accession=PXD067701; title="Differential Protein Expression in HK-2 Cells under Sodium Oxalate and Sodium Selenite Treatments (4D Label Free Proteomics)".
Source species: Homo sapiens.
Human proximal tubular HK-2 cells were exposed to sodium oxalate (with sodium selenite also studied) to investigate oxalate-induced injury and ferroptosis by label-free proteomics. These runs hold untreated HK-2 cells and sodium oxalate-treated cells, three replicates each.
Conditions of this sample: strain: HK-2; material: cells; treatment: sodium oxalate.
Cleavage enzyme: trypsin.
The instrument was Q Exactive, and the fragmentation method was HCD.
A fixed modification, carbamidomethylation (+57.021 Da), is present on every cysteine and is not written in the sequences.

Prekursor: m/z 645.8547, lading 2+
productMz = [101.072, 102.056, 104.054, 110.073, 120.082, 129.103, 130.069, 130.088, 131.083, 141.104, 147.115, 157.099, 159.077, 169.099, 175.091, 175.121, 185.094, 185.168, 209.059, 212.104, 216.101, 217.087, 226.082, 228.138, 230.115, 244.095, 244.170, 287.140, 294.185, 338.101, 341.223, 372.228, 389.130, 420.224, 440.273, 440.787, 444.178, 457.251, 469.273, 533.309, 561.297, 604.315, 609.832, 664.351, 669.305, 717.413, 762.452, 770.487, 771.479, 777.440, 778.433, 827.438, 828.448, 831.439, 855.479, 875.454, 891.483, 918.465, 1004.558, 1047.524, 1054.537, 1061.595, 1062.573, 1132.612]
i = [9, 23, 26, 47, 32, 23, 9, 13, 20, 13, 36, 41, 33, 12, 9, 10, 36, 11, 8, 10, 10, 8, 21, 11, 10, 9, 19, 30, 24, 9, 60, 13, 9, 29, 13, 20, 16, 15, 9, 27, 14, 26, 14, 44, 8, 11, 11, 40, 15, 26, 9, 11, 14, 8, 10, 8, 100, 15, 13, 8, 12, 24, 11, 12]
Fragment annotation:
ion	m/z
y1	175.12
y4	420.22
y5	533.31
y6	664.35
y7	777.44
y8	891.48
y9	1004.56
y10	1061.60
y11	1132.61
b2	159.08
b3	230.12
b4	287.14
b3-H2O	212.10
a2	131.08
int(INL)	341.22
Imm-M	104.05
Hits:
- SAAGINLMIGSTR (very high)
Modifications: none
Elemental formula: C53H95N17O18S
Theoretical neutral mass: 1289.6762 Da
Mass error: +14.5 ppm
Cleavages seen: 9 of 12
Protein match: ATP-dependent RNA helicase A (DHX9, Q08211)
Protein positions: 1142-1154
Precursor neutral mass: 1289.695 Da
Specificity: one end was not made by the enzyme